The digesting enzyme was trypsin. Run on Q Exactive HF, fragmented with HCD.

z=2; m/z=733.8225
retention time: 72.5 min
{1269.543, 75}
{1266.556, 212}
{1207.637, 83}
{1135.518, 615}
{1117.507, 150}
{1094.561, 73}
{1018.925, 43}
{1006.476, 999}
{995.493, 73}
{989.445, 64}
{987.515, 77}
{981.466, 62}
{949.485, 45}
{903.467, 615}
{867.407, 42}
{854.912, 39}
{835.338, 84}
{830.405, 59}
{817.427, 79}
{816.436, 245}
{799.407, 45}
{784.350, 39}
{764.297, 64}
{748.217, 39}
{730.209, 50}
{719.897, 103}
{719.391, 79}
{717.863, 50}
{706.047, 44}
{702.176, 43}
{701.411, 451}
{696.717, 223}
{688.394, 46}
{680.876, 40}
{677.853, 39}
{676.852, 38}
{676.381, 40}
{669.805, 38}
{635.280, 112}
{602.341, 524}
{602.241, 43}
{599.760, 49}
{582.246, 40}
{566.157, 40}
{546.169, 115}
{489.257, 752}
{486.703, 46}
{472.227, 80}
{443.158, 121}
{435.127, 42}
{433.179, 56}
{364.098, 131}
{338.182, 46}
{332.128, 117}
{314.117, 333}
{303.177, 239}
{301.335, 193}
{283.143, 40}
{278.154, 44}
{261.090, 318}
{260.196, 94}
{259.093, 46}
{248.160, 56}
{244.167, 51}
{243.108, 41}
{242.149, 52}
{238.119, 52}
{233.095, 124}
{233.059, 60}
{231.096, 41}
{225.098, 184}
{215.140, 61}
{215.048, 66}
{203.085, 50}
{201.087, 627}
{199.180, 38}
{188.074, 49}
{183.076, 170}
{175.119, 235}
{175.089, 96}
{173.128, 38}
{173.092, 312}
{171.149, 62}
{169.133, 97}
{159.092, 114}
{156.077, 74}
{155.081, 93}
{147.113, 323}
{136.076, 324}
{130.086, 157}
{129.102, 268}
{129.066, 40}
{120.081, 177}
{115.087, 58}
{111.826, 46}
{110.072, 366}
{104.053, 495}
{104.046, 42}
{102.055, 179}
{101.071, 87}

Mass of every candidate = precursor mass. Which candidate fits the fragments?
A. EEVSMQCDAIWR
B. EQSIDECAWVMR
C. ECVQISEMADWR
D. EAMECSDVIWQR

The answer is D. Looking at matched b and y ions, we get 2 for A, 1 for B, 4 for C and 12 for D.

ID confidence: high
Fragment assignments: 1006.476 (y8), 489.257 (y3), 201.087 (b2), 903.467 (y7), 1135.518 (y9), 602.341 (y4), 104.053 (imm M), 701.411 (y5), 314.117 (b3-H2O), 261.090 (internal ME), 173.092 (a2), 816.436 (y6), 303.177 (y2), 175.119 (y1), 1266.556 (y10), 102.055 (a1), 183.076 (b2-H2O), 1117.507 (y9-H2O), 364.098 (internal MEC), 233.095 (internal ME-CO), 443.158 (b4-H2O), 332.128 (b3), 546.169 (b5-H2O), 159.092 (imm W), 175.089 (internal AM-CO), 101.071 (imm Q), 472.227 (y3-NH3), 215.048 (internal EC-H2O), 989.445 (y8-NH3), 233.059 (internal EC), 203.085 (internal AM), 799.407 (y6-NH3)